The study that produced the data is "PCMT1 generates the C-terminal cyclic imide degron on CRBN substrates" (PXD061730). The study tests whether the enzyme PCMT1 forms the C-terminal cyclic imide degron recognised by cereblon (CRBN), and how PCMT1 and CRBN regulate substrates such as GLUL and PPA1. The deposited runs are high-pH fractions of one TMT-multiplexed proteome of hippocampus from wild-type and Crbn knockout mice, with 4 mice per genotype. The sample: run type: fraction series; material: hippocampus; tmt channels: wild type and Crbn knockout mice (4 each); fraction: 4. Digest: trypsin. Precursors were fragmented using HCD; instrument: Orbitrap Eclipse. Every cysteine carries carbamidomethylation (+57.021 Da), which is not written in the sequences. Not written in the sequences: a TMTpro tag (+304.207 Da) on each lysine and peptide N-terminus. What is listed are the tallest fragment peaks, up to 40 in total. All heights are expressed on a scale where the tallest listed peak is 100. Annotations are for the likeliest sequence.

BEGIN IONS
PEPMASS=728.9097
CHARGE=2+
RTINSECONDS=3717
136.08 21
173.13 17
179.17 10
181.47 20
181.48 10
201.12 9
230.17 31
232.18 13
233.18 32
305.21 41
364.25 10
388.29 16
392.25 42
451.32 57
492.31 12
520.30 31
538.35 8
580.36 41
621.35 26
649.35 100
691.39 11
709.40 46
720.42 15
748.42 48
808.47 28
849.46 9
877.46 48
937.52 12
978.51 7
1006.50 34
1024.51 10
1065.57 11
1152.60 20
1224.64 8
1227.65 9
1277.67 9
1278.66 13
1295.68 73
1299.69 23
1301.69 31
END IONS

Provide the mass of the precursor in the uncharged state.
The calculation (m/z − 1.00728) × 2 returns 1455.805 Da.

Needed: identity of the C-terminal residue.
Lysine (K)

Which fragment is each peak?
451.32 is y1, 580.36 is y2, 709.40 is y3, 808.47 is y4, 937.52 is y5, 1065.57 is y6, 392.25 is b1, 520.30 is b2, 649.35 is b3, 748.42 is b4, 877.46 is b5, 1006.50 is b6, 691.39 is y3-H2O, 364.25 is a1, 492.31 is a2, 621.35 is a3, 720.42 is a4, 849.46 is a5, 978.51 is a6, 305.21 is cleaved tag

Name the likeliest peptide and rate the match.
SQEVEEK (confidence 99%)

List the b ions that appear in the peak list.
b1, b2, b3, b4, b5 and b6.